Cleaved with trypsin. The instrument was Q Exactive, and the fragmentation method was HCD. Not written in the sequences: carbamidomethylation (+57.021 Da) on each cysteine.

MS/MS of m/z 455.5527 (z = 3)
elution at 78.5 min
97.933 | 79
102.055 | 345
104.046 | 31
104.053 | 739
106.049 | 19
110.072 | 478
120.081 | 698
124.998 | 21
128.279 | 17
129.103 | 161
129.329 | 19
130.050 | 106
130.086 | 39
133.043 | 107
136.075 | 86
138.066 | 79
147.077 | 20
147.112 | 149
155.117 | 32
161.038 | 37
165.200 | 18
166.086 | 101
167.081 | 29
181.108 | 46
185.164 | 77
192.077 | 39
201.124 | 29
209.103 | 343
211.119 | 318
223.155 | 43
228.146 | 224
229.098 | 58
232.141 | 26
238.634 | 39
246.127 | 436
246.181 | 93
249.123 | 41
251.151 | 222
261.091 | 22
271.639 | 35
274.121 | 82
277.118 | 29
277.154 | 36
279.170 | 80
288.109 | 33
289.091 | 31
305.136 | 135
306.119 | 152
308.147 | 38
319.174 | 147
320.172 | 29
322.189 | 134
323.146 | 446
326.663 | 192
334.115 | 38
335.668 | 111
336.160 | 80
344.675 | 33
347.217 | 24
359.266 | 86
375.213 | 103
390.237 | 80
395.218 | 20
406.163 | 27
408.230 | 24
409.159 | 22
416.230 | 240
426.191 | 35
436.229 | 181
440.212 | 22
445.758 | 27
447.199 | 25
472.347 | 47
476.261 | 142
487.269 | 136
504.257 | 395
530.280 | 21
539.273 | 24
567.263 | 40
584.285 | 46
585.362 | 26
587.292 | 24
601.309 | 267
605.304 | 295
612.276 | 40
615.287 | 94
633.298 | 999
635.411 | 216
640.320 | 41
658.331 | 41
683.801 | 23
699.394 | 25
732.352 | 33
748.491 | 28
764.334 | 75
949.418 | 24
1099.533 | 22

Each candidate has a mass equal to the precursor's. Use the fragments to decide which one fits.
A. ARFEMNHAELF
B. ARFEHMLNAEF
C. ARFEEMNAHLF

Candidate C. Counting the matched b and y ions gives 5 for A, 4 for B and 12 for C.

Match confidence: 0.99
Annotation:
  166.086 y1
  279.170 y2
  416.230 y3
  487.269 y4
  601.309 y5
  732.352 y6
  228.146 b2
  375.213 b3
  504.257 b4
  633.298 b5
  764.334 b6
  949.418 b8
  584.285 y5-NH3
  211.119 b2-NH3
  615.287 b5-H2O
  308.147 b5-H2O++
  347.217 a3
  476.261 a4
  605.304 a5
  181.108 internal AH-CO
  209.103 internal AH
  223.155 internal HL-CO
  249.123 internal FE-CO
  251.151 internal HL
  261.091 internal EM
  277.118 internal FE
  322.189 internal AHL
  323.146 internal NAH
  406.163 internal FEE
  436.229 internal NAHL
  102.055 Imm-E
  104.053 Imm-M
  110.072 Imm-H
  120.081 Imm-F